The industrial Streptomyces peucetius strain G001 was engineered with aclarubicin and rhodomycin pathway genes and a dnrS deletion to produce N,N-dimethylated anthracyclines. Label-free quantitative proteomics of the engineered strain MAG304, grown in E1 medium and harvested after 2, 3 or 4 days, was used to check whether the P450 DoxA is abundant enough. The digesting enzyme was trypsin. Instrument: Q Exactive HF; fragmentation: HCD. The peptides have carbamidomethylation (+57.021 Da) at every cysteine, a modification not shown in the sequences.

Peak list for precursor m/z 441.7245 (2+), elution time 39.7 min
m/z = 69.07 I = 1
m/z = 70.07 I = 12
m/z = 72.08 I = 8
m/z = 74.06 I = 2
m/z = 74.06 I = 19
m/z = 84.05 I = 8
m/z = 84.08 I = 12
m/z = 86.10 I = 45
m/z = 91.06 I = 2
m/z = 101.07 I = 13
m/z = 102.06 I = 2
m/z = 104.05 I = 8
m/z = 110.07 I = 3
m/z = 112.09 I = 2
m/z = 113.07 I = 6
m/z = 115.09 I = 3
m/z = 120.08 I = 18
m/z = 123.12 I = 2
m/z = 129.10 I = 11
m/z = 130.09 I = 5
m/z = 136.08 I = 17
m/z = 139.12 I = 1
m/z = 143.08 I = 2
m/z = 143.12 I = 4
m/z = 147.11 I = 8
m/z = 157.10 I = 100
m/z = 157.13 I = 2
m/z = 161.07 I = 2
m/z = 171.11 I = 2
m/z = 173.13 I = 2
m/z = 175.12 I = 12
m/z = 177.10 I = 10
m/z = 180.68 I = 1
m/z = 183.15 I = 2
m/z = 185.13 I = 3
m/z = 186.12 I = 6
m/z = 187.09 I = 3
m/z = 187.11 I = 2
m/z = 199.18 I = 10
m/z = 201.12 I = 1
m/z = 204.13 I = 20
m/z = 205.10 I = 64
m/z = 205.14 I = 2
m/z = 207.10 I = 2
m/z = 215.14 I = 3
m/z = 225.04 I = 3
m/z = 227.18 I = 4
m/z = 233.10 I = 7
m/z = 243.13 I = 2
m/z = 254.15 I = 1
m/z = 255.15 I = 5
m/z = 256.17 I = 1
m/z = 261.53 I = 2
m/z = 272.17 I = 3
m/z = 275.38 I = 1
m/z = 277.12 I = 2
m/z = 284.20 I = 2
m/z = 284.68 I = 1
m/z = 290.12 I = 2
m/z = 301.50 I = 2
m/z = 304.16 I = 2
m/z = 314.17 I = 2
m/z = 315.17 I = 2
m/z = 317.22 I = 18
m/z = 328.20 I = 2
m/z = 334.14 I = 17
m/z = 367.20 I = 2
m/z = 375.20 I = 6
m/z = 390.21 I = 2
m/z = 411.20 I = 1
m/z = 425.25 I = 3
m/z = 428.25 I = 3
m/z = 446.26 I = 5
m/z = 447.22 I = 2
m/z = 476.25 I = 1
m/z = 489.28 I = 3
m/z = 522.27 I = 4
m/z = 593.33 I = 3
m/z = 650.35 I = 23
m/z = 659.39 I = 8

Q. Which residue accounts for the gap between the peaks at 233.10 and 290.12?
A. The spacing of 57.02 matches glycine (G), whose residue mass is 57.02.

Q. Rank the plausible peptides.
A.
1) TMGFELGK (confidence 99%)

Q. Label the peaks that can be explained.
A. 74.06: a1, 84.05: Imm-E-H2O, 84.08: Imm-K-NH3, 86.10: Imm-L/I, 102.06: Imm-E, 104.05: Imm-M, 120.08: Imm-F, 129.10: y1-H2O, 130.09: y1-NH3, 143.12: LG-CO internal, 147.11: y1, 171.11: LG internal, 186.12: y2-H2O, 187.11: y2-NH3, 204.13: y2, 205.10: a2, 215.14: EL-CO internal, 233.10: b2, 243.13: EL internal, 277.12: FE internal, 290.12: b3, 317.22: y3, 334.14: GFE internal, 428.25: y4-H2O, 446.26: y4, 593.33: y5, 650.35: y6